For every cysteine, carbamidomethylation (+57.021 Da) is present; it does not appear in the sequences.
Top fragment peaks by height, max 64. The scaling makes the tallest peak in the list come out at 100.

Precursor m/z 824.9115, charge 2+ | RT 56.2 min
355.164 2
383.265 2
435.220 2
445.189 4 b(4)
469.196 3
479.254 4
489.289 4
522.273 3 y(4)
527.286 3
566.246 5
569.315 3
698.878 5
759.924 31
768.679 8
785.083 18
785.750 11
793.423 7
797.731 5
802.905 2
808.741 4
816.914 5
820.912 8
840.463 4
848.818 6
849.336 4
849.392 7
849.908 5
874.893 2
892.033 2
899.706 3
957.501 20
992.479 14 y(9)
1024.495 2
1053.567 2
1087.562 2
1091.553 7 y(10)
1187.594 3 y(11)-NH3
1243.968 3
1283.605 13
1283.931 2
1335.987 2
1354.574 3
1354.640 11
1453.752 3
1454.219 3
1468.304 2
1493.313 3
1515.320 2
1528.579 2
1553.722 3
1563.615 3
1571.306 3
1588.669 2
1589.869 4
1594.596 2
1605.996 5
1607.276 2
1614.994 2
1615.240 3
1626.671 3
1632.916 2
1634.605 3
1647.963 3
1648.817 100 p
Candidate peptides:
#1 ESVEIVGDAINPYSR 90%
Molecular formula: C71H113N19O26
Error: -1.2 ppm
Share of listed intensity explained: 32%
Cleavages seen: 4 of 14
Taxon: Cuniculiplasma divulgatum
Measured neutral mass: 1647.808 Da
Order not fixed by the main ion series: E1-E4, G7-N11, P12-R15

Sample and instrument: The sample comes from Cuniculiplasma divulgatum. The study asks how the acidophilic archaeon Cuniculiplasma divulgatum responds to a short cold shock. Triplicate exponential cultures grown at 37 °C were split; one half was placed at 0 °C for 3 h while the other half stayed at 37 °C, and intracellular proteomes were compared by label-free quantification. Recorded for this sample: strain: S5 (JCM 30642T); material: cells; medium: modified DSMZ medium 88. Protein cleavage by trypsin.